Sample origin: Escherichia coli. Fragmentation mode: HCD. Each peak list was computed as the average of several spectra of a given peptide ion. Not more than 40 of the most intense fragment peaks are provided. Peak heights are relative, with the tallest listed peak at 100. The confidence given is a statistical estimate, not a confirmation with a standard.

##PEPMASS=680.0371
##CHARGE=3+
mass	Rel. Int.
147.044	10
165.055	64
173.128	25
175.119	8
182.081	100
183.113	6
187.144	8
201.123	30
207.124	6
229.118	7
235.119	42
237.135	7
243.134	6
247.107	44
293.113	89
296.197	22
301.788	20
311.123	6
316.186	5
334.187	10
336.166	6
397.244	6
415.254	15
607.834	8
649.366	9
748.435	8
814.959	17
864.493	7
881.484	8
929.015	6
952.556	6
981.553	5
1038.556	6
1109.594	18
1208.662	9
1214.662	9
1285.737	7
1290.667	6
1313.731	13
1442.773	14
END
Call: VTITPHVAAITRPAEAVEY [probable, 90%]
Mods: none
Elemental formula: C92H148N24O28
Calculated mass: 2037.0895 Da
Residues the ladder does not order: V1-T2, I3-T4, P5-H6, A8-A16
Labelled peaks: 182.08: y1; 293.11: y2-18; 235.12: int(PH); 201.12: b2; 173.13: a2; 296.20: b3-18; 814.96: b16(2+); 415.25: b4; 334.19: int(PHV); 649.37: b6; 748.44: b7; 864.49: b17(2+); 237.14: int(HV); 229.12: int(VE); 207.12: int(PH-28); 397.24: b4-18; 929.02: b18(2+); 311.12: y2; 336.17: int(TPH); 1290.67: y12; 183.11: b2-18; 316.19: int(TIT)